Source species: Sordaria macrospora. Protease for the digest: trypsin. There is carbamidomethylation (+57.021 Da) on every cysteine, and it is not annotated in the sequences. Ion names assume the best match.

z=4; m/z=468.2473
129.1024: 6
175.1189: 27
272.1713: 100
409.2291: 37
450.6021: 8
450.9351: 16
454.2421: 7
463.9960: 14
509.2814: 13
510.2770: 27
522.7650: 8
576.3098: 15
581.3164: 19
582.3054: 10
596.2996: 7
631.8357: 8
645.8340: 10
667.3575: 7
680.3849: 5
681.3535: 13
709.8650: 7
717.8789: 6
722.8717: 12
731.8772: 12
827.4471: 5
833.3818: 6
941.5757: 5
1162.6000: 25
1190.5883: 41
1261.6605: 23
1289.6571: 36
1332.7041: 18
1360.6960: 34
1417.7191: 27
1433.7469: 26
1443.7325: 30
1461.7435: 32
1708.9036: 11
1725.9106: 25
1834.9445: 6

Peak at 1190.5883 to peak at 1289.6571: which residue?
Here the gap is 99.0688, a match for valine (V) with its residue mass of 99.0684.

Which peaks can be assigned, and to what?
175.12 [y1], 272.17 [y2], 409.23 [y3], 510.28 [y4], 581.32 [y5], 680.38 [y6], 827.45 [y7], 450.60 [y11 3+], 1725.91 [y15], 833.38 [b8], 1190.59 [b11], 1289.66 [b12], 1360.70 [b13], 1461.74 [b14], 1443.73 [b14-H2O], 1162.60 [a11], 1261.66 [a12], 1332.70 [a13], 1433.75 [a14]

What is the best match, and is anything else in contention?
GSSSSDRRPIFVATHPR
Reliability: 0.99
Next best: none

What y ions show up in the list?
y1, y2, y3, y4, y5, y6, y7, y11 and y15.

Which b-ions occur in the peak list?
b8, b11, b12, b13 and b14.

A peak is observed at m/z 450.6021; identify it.
At m/z 450.6021 the ion is y11 3+, which denotes the last 11 residues (RRPIFVATHPR), charge 3+.

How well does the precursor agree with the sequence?
The deviation from the calculated m/z of 468.2474 is -0.2 ppm.